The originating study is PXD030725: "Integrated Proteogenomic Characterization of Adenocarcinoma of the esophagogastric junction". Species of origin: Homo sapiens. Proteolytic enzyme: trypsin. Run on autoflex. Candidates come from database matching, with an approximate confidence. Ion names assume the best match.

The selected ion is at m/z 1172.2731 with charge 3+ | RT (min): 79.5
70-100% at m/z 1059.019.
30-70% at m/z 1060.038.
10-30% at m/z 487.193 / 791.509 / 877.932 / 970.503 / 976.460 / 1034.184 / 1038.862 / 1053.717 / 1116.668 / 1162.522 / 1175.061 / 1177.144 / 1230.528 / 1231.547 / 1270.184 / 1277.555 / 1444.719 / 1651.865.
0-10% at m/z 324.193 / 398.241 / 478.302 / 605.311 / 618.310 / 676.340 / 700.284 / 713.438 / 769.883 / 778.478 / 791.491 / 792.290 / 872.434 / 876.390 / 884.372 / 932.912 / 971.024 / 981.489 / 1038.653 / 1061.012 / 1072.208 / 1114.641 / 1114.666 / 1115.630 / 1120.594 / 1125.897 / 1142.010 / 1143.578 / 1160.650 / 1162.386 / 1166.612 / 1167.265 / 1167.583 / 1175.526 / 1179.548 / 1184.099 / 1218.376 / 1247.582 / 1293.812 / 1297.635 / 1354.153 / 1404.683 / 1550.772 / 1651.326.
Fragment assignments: y6 (676.340); y9 +DNA (976.460); y10 +W (1162.522); y23++ (1247.582); y29++ (1550.772); b22++ (1120.594); b23++ +L (1177.144); b24++ +W (1270.184); y21-NH3++ (1142.010); b8-H2O (791.509); parent-NH3+++ (1166.612)
Possible peptides:
1) TLSLPVVVIVHGSQDHNATATVLWDNAFAEPGR	60%